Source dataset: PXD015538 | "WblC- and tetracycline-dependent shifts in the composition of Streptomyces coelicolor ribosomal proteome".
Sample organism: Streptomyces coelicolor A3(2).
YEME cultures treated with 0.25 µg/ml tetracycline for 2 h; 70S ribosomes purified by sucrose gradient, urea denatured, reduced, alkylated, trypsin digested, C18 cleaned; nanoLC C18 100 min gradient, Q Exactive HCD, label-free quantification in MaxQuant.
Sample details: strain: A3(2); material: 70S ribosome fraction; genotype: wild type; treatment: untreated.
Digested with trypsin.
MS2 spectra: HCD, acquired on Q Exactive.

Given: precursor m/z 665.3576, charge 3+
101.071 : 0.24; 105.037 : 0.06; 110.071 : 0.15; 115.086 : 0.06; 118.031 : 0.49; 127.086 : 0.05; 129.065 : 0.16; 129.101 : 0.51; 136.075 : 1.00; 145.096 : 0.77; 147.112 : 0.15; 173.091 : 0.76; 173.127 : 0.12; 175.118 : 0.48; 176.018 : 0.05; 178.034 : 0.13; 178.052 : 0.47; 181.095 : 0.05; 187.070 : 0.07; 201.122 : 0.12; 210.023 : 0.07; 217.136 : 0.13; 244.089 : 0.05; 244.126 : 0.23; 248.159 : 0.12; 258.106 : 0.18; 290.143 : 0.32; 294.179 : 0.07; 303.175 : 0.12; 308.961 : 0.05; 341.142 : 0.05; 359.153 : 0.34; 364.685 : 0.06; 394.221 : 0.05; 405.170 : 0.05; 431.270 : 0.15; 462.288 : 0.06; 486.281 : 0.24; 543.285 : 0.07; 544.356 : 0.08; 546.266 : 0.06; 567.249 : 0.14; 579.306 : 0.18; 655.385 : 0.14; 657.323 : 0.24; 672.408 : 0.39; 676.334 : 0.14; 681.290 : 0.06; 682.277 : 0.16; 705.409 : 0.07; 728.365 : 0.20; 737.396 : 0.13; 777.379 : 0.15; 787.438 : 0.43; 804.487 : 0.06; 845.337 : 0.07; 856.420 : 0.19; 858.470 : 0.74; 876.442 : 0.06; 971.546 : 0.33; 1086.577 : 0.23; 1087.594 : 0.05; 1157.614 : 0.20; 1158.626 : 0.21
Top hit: AVAVEAPAAGADTAEAKPKAR (35%)
Observed mass: 1993.051 Da
What each peak is: 175.118 [y1], 486.281 [y9++], 579.306 [y11++], 971.546 [y9], 1086.577 [y10], 1157.614 [y11], 1158.626 [y11 isotope]